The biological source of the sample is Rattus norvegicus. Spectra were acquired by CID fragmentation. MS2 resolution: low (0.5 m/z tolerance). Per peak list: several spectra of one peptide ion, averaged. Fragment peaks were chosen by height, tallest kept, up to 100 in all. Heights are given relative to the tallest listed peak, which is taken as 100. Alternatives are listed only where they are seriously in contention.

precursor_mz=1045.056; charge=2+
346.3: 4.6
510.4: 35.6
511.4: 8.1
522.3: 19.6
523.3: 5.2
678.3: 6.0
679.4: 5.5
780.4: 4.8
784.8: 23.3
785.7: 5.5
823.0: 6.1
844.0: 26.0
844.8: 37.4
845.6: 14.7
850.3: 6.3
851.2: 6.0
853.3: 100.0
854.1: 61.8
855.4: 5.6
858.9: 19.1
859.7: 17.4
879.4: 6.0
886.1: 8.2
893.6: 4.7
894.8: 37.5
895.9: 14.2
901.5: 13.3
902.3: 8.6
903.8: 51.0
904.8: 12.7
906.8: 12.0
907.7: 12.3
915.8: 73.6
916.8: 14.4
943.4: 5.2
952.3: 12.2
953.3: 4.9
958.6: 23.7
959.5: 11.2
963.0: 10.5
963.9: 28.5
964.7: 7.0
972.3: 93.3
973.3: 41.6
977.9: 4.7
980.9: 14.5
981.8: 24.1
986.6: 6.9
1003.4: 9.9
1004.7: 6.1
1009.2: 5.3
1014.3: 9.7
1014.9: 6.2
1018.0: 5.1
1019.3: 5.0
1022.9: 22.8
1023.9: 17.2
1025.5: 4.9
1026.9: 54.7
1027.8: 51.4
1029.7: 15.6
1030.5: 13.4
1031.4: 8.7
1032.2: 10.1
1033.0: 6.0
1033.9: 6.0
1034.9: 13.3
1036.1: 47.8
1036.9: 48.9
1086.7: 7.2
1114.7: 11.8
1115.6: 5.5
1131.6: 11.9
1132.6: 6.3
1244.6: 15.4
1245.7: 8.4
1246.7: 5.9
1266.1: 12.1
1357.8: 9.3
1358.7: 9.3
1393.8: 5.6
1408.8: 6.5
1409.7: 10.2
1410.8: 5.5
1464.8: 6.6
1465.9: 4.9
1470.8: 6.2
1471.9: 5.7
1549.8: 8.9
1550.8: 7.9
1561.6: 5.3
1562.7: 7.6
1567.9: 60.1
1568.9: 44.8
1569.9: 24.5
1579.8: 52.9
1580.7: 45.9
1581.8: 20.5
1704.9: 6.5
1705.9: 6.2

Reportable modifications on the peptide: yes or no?
Yes, the peptide has carbamidomethylation on C10.

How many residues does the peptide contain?
Peptide length = 17 residues.

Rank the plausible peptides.
WPTHPLLIQC[Carbamidomethyl]FADHILK, probability 0.99

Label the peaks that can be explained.
- 510.4: y4
- 511.4: y4 13C
- 522.3: b4
- 523.3: b4 13C
- 678.3: y6-H2O
- 784.8: y13(2+)
- 853.3: y14(2+)
- 903.8: y15(2+)
- 915.8: b15(2+)
- 952.3: y16(2+)
- 958.6: b8
- 959.5: b8 13C
- 972.3: b16(2+)
- 986.6: y8-NH3
- 1003.4: y8
- 1036.1: p-H2O(2+)
- 1036.9: p-NH3(2+)
- 1086.7: b9
- 1131.6: y9
- 1132.6: y9 13C
- 1244.6: y10
- 1245.7: y10 13C
- 1357.8: y11
- 1358.7: y11 13C
- 1393.8: b11
- 1464.8: b12
- 1465.9: b12 13C
- 1470.8: y12
- 1471.9: y12 13C
- 1549.8: y13-H2O
- 1562.7: b13-NH3
- 1567.9: y13
- 1568.9: y13 13C
- 1579.8: b13
- 1580.7: b13 13C
- 1704.9: y14
- 1705.9: y14 13C

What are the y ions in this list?
y4, y8, y9, y10, y11, y12, y13, y14, y15 and y16.

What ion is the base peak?
m/z: 853.3 | Ion: y14(2+) | Description: the last 14 residues (HPLLIQCFADHILK), charge 2+

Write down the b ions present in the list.
b4, b8, b9, b11, b12, b13, b15 and b16.

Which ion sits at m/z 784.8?
The peak at m/z 784.8 belongs to y13(2+), i.e. the last 13 residues (PLLIQCFADHILK), charge 2+.